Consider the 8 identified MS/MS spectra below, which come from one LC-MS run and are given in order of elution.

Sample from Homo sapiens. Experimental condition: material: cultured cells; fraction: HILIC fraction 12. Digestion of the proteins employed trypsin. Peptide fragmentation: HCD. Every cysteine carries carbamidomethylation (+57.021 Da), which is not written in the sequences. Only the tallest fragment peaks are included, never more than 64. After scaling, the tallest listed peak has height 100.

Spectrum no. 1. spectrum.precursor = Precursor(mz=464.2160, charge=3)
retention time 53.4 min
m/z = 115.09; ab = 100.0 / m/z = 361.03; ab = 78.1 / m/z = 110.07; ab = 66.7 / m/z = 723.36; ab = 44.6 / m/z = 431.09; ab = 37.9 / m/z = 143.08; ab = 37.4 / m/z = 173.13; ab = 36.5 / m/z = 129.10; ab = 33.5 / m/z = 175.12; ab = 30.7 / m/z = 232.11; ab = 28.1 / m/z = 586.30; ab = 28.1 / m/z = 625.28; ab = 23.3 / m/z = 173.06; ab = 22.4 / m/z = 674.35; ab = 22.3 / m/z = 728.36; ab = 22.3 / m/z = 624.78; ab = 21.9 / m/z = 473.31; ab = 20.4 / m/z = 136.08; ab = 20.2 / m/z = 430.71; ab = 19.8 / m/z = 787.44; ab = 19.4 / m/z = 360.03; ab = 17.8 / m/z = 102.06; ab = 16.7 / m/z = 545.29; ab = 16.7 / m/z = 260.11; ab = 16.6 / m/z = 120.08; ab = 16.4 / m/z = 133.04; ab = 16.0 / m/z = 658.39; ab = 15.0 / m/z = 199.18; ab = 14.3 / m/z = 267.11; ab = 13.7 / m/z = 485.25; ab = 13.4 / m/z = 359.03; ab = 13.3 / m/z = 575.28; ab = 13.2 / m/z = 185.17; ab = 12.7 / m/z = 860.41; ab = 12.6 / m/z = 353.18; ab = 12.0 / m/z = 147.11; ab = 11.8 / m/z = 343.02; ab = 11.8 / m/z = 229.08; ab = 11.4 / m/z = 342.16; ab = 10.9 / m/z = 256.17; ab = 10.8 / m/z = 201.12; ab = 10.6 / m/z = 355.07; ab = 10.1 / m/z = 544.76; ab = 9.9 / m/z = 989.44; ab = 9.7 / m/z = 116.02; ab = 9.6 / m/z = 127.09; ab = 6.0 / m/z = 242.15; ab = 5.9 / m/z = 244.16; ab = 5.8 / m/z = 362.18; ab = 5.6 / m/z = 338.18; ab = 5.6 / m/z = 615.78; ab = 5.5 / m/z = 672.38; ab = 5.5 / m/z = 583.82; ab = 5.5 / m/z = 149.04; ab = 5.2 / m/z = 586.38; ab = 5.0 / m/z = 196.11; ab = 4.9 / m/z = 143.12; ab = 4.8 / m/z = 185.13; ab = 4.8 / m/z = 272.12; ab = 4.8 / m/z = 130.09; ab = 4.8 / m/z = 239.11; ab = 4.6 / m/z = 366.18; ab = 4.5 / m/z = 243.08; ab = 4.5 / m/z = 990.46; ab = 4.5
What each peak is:
175.12  y1 +R
338.18  y2 +Y
485.25  y3 +F
586.30  y4 +T
723.36  y5 +H
362.18  y5^2
860.41  y6 +H
430.71  y6^2
989.44  y7 +E
544.76  y8^2 +V
624.78  y9^2 +C
143.08  b1 +(carb)-V
353.18  y5-H2O^2
615.78  y9-H2O^2
115.09  a1
232.11  int. CV-CO
239.11  int. HT
260.11  int. CV
267.11  int. EH
366.18  int. VEH
102.06  imm. E
110.07  imm. H
120.08  imm. F
133.04  imm. C(cam)
136.08  imm. Y
625.28  y9^2 13C
Assignment: (carb)-VCVEHHTFYR
Reliability: 99%
Could also be: none
Molecular formula: C61H87N19O17S | Calculated monoisotopic mass: 1389.6248 Da | Protein: Band 4.1-like protein 2 (EPB41L2, O43491) | Order not fixed by the main ion series: none

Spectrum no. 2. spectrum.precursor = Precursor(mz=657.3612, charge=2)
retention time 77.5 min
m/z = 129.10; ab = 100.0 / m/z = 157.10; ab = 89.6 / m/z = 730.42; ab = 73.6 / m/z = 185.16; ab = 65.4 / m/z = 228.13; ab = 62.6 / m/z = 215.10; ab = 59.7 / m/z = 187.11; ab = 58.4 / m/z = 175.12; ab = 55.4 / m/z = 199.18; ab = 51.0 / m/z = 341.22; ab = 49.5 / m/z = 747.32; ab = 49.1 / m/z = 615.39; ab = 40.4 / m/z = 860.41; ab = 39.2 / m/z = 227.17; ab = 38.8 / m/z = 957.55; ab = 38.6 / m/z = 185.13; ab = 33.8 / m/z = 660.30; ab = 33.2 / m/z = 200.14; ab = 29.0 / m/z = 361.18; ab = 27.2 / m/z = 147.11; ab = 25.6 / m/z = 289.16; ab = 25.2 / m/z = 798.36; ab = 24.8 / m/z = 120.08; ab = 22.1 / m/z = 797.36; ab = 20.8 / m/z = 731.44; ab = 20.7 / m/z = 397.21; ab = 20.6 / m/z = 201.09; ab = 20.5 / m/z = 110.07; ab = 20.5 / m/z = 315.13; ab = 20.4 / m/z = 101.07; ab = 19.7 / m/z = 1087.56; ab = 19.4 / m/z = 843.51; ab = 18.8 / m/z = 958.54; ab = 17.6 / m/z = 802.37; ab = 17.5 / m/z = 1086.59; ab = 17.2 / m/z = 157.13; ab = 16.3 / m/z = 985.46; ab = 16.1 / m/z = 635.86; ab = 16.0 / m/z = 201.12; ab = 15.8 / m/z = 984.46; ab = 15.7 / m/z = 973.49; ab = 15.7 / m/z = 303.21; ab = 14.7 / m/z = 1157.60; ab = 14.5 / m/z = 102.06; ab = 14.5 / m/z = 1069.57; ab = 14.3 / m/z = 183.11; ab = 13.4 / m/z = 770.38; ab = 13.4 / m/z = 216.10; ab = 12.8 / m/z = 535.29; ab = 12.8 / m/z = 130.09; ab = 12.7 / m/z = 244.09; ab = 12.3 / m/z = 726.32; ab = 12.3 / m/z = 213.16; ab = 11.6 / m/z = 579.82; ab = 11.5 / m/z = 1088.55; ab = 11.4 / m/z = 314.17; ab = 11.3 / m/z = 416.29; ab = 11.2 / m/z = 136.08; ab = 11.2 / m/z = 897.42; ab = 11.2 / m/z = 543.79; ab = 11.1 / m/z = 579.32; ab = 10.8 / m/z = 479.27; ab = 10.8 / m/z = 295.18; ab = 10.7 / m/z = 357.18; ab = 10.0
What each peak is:
175.12  y1 +R
303.21  y2 +K
416.29  y3 +L
615.39  y5 +AQ
730.42  y6 +D
843.51  y7 +I
957.55  y8 +N
479.27  y8^2
1086.59  y9 +E
543.79  y9^2
579.32  y10^2 +A
157.10  b1 +(carb)-L
228.13  b2 +A
357.18  b3 +E
770.38  b7
1069.57  y9-NH3
535.29  y9-NH3^2
129.10  a1
200.14  a2
315.13  int. AEN
101.07  imm. Q
102.06  imm. E
579.82  y10^2 13C
Assignment: (carb)-LAENIDAQLKR
Reliability: 99%
Could also be: none
Molecular formula: C55H96N18O19 | Calculated monoisotopic mass: 1312.7099 Da | Protein: Nuclear pore glycoprotein p62 (NUP62, P37198) | Order not fixed by the main ion series: none

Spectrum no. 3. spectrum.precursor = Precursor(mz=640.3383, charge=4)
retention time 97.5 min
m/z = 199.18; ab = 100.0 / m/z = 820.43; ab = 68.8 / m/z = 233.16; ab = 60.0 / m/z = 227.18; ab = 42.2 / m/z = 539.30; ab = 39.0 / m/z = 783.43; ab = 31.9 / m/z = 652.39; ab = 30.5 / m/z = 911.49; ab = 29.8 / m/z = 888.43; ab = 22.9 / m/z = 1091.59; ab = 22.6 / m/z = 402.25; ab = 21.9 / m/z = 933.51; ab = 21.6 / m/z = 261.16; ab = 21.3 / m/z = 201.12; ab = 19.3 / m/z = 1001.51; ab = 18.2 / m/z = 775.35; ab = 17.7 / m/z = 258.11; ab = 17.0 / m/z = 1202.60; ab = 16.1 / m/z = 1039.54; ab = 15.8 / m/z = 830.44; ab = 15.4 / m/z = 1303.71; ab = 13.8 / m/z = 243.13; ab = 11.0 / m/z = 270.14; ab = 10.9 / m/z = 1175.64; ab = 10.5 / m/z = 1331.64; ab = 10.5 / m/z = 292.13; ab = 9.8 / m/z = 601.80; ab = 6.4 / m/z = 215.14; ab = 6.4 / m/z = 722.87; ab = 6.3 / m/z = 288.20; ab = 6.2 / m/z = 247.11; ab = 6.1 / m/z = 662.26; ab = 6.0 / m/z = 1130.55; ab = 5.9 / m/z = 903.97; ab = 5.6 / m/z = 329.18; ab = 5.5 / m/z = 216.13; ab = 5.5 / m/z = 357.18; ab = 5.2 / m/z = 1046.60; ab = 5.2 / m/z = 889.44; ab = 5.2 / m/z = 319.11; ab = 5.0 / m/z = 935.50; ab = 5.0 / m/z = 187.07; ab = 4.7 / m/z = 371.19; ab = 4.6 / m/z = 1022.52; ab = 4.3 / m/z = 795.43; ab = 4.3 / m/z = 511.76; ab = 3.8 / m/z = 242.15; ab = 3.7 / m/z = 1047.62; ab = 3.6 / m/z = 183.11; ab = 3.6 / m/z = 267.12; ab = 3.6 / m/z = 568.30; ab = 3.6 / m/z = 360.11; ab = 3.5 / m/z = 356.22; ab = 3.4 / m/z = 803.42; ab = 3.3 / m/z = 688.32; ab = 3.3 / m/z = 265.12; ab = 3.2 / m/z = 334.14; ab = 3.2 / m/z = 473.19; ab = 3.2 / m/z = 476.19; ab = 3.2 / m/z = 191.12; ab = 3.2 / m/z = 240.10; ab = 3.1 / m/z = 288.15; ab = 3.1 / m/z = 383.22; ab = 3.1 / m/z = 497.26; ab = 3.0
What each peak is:
288.20  y2 +LR
402.25  y3 +N
539.30  y4 +H
652.39  y5 +L
783.43  y6 +M
911.49  y7 +Q
1039.54  y8 +Q
1202.60  y9 +Y
601.80  y9^2
1331.64  y10 +E
722.87  y11^2 +I
227.18  b2 +LI
1001.51  b9
1022.52  y8-NH3
511.76  y8-NH3^2
199.18  a2
183.11  int. LS-H2O
201.12  int. LS
215.14  int. EI-CO
216.13  int. SK
243.13  int. EI
270.14  int. LSS-H2O
288.15  int. LSS
292.13  int. YQ
360.11  int. DDE
473.19  int. DDEI
Assignment: LILSSKDDEIIEYQQMLHNLR
Reliability: 99%
Could also be: none
Molecular formula: C112H184N30O36S | Calculated monoisotopic mass: 2557.3210 Da | Protein: Centrosomal protein of 290 kDa (CEP290, O15078) | Order not fixed by the main ion series: L3-E9, L20-R21

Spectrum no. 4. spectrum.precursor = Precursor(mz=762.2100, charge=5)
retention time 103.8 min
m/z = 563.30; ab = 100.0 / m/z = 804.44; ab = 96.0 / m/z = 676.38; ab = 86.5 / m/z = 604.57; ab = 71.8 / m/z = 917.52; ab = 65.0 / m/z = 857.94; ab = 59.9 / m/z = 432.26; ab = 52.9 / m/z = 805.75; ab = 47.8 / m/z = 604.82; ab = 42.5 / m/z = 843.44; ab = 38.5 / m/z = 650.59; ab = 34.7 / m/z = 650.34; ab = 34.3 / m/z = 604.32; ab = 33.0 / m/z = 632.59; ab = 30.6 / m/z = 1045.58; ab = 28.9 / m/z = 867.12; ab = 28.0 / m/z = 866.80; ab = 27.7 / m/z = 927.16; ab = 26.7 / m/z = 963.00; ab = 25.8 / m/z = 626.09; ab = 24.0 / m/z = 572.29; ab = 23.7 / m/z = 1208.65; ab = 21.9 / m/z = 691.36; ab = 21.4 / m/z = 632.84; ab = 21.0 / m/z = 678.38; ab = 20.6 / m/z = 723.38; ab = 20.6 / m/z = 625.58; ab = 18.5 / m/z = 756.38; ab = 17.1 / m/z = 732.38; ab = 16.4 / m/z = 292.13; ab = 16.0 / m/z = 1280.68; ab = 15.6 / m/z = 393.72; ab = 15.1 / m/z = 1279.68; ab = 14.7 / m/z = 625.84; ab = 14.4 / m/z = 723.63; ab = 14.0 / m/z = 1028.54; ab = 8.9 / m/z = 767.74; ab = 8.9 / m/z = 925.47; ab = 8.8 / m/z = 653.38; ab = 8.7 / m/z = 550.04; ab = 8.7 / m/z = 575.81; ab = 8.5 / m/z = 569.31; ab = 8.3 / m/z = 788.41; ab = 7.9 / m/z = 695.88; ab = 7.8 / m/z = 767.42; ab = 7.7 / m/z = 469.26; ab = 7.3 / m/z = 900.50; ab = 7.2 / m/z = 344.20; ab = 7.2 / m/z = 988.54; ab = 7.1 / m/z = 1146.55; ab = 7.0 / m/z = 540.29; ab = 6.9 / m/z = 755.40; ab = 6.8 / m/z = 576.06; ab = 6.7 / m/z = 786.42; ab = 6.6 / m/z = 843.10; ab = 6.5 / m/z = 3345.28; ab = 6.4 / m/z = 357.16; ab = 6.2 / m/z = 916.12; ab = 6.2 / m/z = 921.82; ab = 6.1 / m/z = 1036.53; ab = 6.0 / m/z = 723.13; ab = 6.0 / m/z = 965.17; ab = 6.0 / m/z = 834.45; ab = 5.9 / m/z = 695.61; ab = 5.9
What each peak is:
432.26  y4
563.30  y5 +M
676.38  y6 +L
804.44  y7 +Q
917.52  y8 +L
1045.58  y9 +Q
1208.65  y10 +Y
604.82  y10^2
1279.68  y11 +A
469.26  b4
540.29  b5 +A
653.38  b6 +L
788.41  b15^2
925.47  b17^2 +HH
767.42  b21^3
843.10  b23^3 +NI
866.80  b24^3 +A
786.42  y7-H2O
393.72  y7-H2O^2
900.50  y8-NH3
1028.54  y9-NH3
292.13  int. YQ
843.44  b23^3 13C
1280.68  y11 13C
Assignment: AFLHALLHSDNTAALHHLTVHNIAYQLQLMSAVR via the M+1 peak
Reliability: 85%
Could also be: none
Molecular formula: C171H269N51O46S | Calculated monoisotopic mass: 3804.9999 Da | Protein: Queuine tRNA-ribosyltransferase catalytic subunit 1 (QTRT1, Q9BXR0) | Order not fixed by the main ion series: A1-H4, L7-L15, L18-H21, N22-I23, S31-R34

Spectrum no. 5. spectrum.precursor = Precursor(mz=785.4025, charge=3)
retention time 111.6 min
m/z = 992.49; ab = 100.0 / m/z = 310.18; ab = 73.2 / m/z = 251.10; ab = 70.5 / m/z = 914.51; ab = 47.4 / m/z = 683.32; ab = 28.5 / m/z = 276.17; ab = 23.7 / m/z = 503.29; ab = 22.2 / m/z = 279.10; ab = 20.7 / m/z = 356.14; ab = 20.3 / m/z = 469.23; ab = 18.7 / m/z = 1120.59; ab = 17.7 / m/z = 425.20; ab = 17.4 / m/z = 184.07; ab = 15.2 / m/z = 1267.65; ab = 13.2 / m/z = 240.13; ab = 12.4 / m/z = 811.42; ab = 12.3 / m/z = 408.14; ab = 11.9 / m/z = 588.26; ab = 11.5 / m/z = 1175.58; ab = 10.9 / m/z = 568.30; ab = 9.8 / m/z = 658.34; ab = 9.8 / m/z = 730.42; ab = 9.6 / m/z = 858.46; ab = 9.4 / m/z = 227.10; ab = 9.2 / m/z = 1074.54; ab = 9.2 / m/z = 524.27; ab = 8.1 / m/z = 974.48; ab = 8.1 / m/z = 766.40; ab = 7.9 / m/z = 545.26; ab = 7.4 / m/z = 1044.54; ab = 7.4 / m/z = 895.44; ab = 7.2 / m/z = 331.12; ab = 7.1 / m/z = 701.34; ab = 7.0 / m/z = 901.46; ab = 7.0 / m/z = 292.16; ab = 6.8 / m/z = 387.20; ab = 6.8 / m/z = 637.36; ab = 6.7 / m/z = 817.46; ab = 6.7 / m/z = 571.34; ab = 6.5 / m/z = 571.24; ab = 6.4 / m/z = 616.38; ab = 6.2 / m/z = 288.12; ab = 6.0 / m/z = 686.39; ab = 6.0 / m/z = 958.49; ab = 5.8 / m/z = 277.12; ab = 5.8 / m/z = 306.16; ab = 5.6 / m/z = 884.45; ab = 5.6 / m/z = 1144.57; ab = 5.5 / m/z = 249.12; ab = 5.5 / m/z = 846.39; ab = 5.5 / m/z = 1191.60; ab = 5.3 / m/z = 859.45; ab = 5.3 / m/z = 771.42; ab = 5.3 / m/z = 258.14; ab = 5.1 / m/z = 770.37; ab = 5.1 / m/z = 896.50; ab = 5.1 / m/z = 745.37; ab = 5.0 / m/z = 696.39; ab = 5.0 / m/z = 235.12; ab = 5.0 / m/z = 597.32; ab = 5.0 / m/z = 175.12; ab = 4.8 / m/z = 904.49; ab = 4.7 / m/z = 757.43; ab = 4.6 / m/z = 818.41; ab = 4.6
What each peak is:
310.18  y2 +YK
425.20  y3 +D
524.27  y4 +V
637.36  y5 +L
766.40  y6 +E
895.44  y7 +E
992.49  y8 +P
1120.59  y9 +K
1267.65  y10 +F
331.12  b3 +(carb)-SAE
588.26  b5 +KE
701.34  b6 +I
901.46  b8 +SL
292.16  y2-H2O
974.48  y8-H2O
184.07  b2-H2O
571.24  b5-NH3
770.37  b7-H2O
227.10  int. PE
240.13  int. EK-H2O
251.10  int. DY-CO
258.14  int. EK
276.17  int. FK
279.10  int. DY
356.14  int. PEE
387.20  int. SLW
469.23  int. PEEL
568.30  int. PEELV
683.32  int. PEELVD
Assignment: (carb)-SAEKEISLWFKPEELVDYK
Reliability: 99%
Could also be: none
Molecular formula: C109H164N24O34 | Calculated monoisotopic mass: 2353.1842 Da | Protein: Nucleoside diphosphate kinase B (NME2, P22392) | Order not fixed by the main ion series: S1-E3, K4-E5, S7-L8, Y18-K19

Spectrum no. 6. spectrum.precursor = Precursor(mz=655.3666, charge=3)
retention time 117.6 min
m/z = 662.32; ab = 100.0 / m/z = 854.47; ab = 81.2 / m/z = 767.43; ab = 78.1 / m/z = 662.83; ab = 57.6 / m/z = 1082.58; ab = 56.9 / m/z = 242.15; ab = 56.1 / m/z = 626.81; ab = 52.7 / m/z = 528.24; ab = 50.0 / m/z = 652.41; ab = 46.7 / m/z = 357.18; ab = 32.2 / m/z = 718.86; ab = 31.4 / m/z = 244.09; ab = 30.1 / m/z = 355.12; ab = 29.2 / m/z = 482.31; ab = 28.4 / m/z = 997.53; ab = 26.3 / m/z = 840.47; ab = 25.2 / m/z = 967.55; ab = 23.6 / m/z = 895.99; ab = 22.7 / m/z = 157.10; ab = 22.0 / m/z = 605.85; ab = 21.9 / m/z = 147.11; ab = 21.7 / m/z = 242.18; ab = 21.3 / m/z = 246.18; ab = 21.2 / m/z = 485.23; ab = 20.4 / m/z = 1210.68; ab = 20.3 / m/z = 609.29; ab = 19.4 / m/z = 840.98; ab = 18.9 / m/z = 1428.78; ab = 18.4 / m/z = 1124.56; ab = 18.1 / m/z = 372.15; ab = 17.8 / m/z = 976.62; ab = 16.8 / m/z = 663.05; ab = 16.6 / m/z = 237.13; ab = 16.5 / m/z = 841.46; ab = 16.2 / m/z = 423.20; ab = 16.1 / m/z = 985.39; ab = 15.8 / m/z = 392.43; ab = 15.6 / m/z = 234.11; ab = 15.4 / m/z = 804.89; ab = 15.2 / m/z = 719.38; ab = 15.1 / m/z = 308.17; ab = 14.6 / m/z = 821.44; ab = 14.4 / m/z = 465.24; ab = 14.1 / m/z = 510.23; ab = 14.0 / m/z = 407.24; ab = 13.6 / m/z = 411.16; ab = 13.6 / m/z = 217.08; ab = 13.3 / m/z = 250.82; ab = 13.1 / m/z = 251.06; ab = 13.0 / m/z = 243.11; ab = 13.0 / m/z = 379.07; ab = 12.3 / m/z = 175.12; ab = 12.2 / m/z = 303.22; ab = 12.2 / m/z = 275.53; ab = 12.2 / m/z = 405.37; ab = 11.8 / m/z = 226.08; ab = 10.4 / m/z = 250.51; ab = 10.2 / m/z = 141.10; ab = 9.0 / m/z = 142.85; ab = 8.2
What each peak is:
147.11  y1 +K
246.18  y2 +V
482.31  y4 +HV
652.41  y6 +GI
767.43  y7 +D
854.47  y8 +S
967.55  y9 +L
1082.58  y10 +D
1210.68  y11 +K
605.85  y11^2
840.47  y15^2
157.10  b1 +(carb)-L
528.24  b4 +QNE
997.53  b8
895.99  y16-NH3^2
510.23  b4-H2O
308.17  int. GIH
357.18  int. NEI
372.15  int. QNE
407.24  int. GIHV
485.23  int. QNEI
Assignment: (carb)-LQNEILKDLSDGIHVVK
Reliability: 99%
Could also be: none
Molecular formula: C86H146N24O28 | Calculated monoisotopic mass: 1963.0738 Da | Protein: Cytoskeleton-associated protein 4 (CKAP4, Q07065) | Order not fixed by the main ion series: N3-E4, G12-I13, H14-V15

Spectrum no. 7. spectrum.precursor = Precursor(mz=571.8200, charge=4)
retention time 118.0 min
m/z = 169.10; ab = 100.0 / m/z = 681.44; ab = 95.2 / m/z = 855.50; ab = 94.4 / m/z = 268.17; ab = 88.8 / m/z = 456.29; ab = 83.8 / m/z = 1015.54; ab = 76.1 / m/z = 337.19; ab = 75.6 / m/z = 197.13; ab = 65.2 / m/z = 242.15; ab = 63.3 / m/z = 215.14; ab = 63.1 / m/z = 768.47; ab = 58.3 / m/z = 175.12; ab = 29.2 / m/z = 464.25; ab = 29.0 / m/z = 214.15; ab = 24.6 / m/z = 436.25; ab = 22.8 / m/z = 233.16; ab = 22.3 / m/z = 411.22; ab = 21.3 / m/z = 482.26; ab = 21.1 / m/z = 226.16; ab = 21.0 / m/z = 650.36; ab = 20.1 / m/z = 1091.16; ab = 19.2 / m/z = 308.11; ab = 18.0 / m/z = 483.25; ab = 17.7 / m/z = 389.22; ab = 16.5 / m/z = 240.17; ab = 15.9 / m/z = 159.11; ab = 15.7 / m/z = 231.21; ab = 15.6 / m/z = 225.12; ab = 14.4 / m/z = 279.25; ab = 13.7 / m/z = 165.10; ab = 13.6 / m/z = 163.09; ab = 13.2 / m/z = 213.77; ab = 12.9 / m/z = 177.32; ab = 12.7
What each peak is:
175.12  y1 +R
456.29  y4 +PAL
681.44  y6 +PK
768.47  y7 +S
855.50  y8 +S
1015.54  y9 +C
411.22  b4
482.26  b5 +A
225.12  b2-H2O
464.25  b5-H2O
650.36  b7-H2O
215.14  a2
169.10  int. AP
214.15  int. LQ-CO
226.16  int. PK
242.15  int. LQ
268.17  int. PAV
308.11  int. FC
389.22  int. QLF
Assignment: ELAPAVSVLQLFCSSPKPALR via the M+1 peak
Reliability: 90%
Could also be: none
Molecular formula: C103H171N27O29S | Calculated monoisotopic mass: 2282.2457 Da | Protein: Coatomer subunit gamma-2 (COPG2, Q9UBF2) | Order not fixed by the main ion series: E1-P4, V6-F12, P16-K17, P18-L20

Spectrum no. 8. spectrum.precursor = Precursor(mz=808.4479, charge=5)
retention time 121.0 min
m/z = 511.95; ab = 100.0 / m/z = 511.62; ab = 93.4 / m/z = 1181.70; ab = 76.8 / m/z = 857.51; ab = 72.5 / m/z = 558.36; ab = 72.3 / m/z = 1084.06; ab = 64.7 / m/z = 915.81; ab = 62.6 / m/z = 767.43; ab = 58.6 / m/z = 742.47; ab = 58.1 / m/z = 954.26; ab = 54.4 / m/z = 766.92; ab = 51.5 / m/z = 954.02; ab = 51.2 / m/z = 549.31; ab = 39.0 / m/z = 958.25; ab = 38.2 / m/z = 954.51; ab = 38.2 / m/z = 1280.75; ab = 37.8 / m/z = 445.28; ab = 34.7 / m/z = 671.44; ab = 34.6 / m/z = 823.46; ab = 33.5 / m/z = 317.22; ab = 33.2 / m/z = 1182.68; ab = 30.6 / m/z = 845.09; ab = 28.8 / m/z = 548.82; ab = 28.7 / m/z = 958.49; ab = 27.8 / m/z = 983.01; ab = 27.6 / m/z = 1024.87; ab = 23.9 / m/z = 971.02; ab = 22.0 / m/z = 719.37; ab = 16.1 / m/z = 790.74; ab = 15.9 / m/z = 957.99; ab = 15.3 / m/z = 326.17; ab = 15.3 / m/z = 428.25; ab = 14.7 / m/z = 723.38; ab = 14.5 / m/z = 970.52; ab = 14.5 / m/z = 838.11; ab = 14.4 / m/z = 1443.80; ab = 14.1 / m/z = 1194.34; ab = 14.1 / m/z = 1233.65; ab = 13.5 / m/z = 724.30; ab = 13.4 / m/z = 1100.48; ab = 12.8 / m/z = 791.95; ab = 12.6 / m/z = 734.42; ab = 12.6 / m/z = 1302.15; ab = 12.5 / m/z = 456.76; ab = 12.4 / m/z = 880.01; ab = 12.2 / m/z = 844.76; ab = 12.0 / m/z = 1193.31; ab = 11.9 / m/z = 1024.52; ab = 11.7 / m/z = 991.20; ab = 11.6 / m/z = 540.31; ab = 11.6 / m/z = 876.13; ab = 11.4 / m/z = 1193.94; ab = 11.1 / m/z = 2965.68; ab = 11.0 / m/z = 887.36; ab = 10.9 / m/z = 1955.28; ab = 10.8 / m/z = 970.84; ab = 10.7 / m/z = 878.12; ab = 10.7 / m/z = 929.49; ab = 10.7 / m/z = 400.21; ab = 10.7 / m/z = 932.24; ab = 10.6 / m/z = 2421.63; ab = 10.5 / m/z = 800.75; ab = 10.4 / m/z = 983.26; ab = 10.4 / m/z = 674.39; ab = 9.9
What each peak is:
317.22  y3 +GLK
445.28  y4 +Q
558.36  y5 +I
671.44  y6 +L
742.47  y7 +A
857.51  y8 +D
1181.70  y12
1280.75  y13 +V
1443.80  y14 +Y
971.02  y18^2
1084.06  y20^2 +PE
1233.65  y23^2 +ADI
1302.15  y24^2 +H
1193.31  y33^3
880.01  b16^2
991.20  b27^3
428.25  y4-NH3
326.17  int. DIP
724.30  int. PETCVH
Assignment: LIPHQVVTHLLALHADIPETCVHYVGGPLDALIQGLK
Reliability: 90%
Could also be: none
Molecular formula: C185H297N49O50S | Calculated monoisotopic mass: 4037.1925 Da | Protein: Nucleolar protein 6 (NOL6, Q9H6R4) | Order not fixed by the main ion series: L1-H4, Q5-L13, A15-D16, P18-E19, T20-H23, P28-L29, G35-K37